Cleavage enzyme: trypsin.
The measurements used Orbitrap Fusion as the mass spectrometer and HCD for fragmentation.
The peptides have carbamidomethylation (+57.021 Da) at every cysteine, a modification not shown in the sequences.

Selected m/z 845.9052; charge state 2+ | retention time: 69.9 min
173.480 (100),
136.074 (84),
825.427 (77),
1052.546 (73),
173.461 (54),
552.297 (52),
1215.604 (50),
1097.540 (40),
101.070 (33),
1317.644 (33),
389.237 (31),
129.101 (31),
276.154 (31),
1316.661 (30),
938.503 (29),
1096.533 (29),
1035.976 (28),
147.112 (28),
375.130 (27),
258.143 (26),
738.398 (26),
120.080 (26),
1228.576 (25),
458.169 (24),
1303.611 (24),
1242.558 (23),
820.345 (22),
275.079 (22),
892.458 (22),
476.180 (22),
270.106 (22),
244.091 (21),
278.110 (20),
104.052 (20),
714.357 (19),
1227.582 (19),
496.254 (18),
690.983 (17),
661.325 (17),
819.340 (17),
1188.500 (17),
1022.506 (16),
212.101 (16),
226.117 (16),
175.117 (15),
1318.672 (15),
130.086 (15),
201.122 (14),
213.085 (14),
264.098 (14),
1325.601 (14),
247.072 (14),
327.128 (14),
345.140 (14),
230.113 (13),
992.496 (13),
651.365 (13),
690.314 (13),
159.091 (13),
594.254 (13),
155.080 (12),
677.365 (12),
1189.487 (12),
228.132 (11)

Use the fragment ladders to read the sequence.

The 2+ precursor at m/z 845.9052 corresponds to a neutral mass of 1689.796 Da.

From the C-terminus, the y series, with water plus one proton (19.018) as its origin:
y1 147.112: +128.094 = K
y2 276.154: +129.042 = E
y3 389.237: +113.083 = L/I
y4 552.297: +163.060 = Y
y5 651.365: +99.068 = V
y6 738.398: +87.033 = S
y7 825.427: +87.029 = S
y8 938.503: +113.076 = L/I
y9 1052.546: +114.043 = N
y10 1215.604: +163.058 = Y
y11 1316.661: +101.057 = T
Step from the last y ion to MH+: 374.14 = a gap (residues unknown)

b fragments, read from the N-terminus, starting with one proton (1.007):
b2 247.072: +246.065 = tentatively D + M, order unknown
b3 375.130: +128.058 = Q
b4 476.180: +101.050 = T

Reading, N- to C-terminus: <gap 246.065>QTYNLSSVYLEK (unresolved stretches are given as masses). L = Leu or Ile.

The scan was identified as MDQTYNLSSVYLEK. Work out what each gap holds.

246.065: MD, 246.067 by calculation
The peptide's calculated mass is 1689.792 Da.

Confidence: secure, 99%
Assignments: imm(Y) 136.074, y7 825.427, y9 1052.546, y4 552.297, y10 1215.604, imm(Q) 101.070, y3 389.237, y1-H2O 129.101, y2 276.154, y11 1316.661, y8 938.503, y1 147.112, b3 375.130, y2-H2O 258.143, y6 738.398, b4-H2O 458.169, b4 476.180, int(DQ) 244.091, int(YN) 278.110, imm(M) 104.052, y12-NH3²⁺ 714.357, int(QT-H2O) 212.101, y1-NH3 130.086, int(LS) 201.122, b2 247.072, int(DQT-H2O) 327.128, int(DQT) 345.140, int(QT) 230.113, y5 651.365, int(NL) 228.132